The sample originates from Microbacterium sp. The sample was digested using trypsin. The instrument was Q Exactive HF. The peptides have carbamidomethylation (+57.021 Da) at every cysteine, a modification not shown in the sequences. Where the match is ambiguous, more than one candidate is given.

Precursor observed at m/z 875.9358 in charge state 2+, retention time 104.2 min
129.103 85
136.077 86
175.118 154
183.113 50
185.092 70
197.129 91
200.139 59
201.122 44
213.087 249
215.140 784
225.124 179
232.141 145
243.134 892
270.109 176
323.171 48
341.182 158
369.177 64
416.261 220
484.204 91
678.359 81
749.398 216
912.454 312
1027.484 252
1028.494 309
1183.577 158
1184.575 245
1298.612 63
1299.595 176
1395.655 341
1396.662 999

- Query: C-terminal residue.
  That is arginine (R).

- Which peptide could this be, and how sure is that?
  #1 ELIPDGVDYAFDAIGR, probability 0.99

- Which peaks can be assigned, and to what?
  243.134 -> b2; 215.140 -> a2; 1395.655 -> y13; 912.454 -> y8; 1028.494 -> y9 M+1; 1027.484 -> y9; 213.087 -> PD internal; 416.261 -> y4; 749.398 -> y7; 225.124 -> b2-H2O; 270.109 -> PDG internal; 1183.577 -> y11; 175.118 -> y1; 232.141 -> y2; 484.204 -> PDGVD internal; 136.077 -> imm(Y); 678.359 -> y6; 185.092 -> PD-CO internal; 369.177 -> PDGV internal; 1298.612 -> y12